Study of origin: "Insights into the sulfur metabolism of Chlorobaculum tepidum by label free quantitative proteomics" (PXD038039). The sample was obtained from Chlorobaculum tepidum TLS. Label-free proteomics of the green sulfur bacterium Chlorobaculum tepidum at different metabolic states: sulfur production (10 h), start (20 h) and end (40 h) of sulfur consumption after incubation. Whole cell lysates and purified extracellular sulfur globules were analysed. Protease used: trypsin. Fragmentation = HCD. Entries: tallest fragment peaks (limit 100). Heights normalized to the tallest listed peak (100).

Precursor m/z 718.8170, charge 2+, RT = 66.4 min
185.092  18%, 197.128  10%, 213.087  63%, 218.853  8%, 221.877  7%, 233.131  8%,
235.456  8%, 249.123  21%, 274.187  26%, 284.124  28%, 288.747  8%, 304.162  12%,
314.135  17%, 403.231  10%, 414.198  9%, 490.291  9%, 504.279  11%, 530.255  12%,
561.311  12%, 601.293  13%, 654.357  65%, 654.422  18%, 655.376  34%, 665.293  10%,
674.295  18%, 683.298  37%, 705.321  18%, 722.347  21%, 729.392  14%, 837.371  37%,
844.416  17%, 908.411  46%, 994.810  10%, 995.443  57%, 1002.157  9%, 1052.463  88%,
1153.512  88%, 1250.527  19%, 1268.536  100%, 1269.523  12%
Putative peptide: APDTGSADW(diox)TEVR (90%)
PTMs: dioxidation on W9 | Elemental formula: C59H89N17O25 | Mass error: -1.5 ppm | Share of listed intensity explained: 68% | Protein: Glycine--tRNA ligase (glyQS, Q8KAB1) | Organism: Chlorobaculum tepidum | Observed mass: 1435.619 Da | Order not fixed by the main ion series: V12-R13
Ions assigned: int(PD-CO) = 185.092, int(PD) = 213.087, y2 = 274.187, b3 = 284.124, int(PDT) = 314.135, y3 = 403.231, y4 = 504.279, y12-H2O²⁺ = 674.295, y12²⁺ = 683.298, y5-NH3 = 705.321, y5 = 722.347, y6 = 837.371, y7 = 908.411, y8 = 995.443, y9 = 1052.463, y10 = 1153.512, y11-H2O = 1250.527, y11 = 1268.536